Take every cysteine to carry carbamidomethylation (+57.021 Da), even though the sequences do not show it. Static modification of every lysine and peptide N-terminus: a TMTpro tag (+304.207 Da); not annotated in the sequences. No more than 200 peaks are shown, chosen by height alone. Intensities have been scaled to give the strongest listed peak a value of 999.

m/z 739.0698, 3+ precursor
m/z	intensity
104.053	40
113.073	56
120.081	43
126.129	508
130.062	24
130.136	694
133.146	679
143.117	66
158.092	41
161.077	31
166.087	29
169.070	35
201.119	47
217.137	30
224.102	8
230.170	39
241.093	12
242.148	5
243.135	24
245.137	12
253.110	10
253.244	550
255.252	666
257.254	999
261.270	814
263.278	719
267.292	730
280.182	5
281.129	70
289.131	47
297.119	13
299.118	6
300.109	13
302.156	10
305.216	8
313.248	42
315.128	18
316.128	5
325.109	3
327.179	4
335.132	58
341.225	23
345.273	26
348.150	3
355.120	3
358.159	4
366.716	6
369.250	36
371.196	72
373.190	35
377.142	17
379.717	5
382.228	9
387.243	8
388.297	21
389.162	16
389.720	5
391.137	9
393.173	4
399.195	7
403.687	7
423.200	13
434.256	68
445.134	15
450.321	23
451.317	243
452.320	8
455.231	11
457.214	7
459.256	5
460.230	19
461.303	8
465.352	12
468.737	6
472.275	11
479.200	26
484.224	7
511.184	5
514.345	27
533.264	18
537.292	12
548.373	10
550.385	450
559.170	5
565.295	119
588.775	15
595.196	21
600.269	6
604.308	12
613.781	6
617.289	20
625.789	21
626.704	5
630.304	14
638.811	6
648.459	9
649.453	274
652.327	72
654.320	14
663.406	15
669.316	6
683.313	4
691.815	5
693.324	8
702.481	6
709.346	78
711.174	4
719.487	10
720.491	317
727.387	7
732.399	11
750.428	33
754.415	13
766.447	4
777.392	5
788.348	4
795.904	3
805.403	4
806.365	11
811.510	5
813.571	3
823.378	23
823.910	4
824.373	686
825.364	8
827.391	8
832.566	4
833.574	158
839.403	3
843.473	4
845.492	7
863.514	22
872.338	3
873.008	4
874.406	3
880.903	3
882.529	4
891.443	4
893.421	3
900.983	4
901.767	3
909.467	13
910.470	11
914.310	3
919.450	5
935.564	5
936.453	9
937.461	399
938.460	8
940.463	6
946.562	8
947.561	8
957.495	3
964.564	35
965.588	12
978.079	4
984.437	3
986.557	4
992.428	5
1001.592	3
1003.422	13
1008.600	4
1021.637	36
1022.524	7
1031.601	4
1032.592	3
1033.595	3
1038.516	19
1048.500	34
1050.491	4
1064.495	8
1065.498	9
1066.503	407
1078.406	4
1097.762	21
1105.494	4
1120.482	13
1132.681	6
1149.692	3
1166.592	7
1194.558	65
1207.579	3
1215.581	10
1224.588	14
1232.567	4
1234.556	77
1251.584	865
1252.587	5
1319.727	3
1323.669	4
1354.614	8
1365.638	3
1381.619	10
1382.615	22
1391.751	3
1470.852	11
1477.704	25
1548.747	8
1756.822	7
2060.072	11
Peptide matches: {"EMSGDLEQGMLAVVK": 0.99}
PTMs: only the fixed ones; Molecular formula: C83[13C]14H165N19[15N]4O30S2; Mass error: -0.4 ppm; Organism: Cricetulus griseus; Order not fixed by the main ion series: none
Peak annotations: 451.32 y1, 550.39 y2, 649.45 y3, 720.49 y4, 833.57 y5, 1021.64 y7, 1149.69 y8, 434.26 b1, 565.30 b2, 652.33 b3, 709.35 b4, 824.37 b5, 937.46 b6, 1066.50 b7, 1194.56 b8, 1251.58 b9, 1382.62 b10, 702.48 y4-18, 806.37 b5-18, 919.45 b6-18, 1048.50 b7-18, 1234.56 b9-17, 1477.70 b11-18, 909.47 a6, 243.14 int LE, 297.12 int EQG-18, 315.13 int EQG, 358.16 int DLE, 373.19 int GMLA, 104.05 imm. M, 126.13 reporter, 130.14 reporter, 133.15 reporter, 316.13 int EQG iso1, 452.32 y1 iso1, 910.47 a6 iso1, 938.46 b6 iso1, 1252.59 b9 iso1

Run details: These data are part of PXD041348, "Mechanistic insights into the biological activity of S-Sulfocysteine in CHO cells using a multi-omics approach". Material from Cricetulus griseus was analysed. Sample conditions: run type: fraction series; strain: CHO-K1 GS; material: cells; extract: tryptic peptides, high pH reversed-phase fraction; fraction: fraction 3. Digested with trypsin. The instrument used was timsTOF Pro.